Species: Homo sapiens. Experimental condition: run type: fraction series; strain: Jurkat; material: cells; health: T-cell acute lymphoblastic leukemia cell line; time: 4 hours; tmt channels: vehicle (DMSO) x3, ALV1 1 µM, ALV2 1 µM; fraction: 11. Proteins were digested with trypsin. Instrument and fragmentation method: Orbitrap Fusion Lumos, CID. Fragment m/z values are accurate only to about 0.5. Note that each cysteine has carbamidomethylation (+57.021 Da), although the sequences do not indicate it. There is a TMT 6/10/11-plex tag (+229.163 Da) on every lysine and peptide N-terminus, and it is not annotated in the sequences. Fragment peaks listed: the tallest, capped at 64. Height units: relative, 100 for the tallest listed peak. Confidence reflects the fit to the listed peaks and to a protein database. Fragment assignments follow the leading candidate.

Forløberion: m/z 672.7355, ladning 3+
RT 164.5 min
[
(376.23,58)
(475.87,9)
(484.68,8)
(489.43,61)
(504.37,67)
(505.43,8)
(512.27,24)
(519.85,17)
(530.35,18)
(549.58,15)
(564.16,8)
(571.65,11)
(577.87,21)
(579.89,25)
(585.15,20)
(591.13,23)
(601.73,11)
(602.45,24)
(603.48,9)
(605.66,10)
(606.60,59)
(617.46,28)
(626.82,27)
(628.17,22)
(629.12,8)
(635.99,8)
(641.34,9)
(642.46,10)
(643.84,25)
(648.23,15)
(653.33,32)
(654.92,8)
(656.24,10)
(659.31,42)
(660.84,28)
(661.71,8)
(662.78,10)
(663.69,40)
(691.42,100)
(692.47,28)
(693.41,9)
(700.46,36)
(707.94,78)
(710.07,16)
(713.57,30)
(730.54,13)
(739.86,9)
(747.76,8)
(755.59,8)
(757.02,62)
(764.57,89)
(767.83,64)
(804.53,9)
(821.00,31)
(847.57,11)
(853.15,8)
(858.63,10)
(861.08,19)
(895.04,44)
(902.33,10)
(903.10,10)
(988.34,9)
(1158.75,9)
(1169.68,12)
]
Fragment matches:
376.23,y1
489.43,y2
530.35,b7++
579.89,b8++
602.45,y3
603.48,y3 isotope
617.46,b3
643.84,b9++ or y9++
700.46,y10++
707.94,b10++
730.54,y4
755.59,b11-H2O++
764.57,b11++
821.00,b12++
858.63,y5
1158.75,b8
Sequence: SYHLSELVQQILK [0.99]
Molecular formula: C87[13C]8H156N20[15N]2O25; Monoisotopic mass: 2015.1821 Da; Intensity explained: 33%; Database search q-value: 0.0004; Precursor neutral mass: 2015.185 Da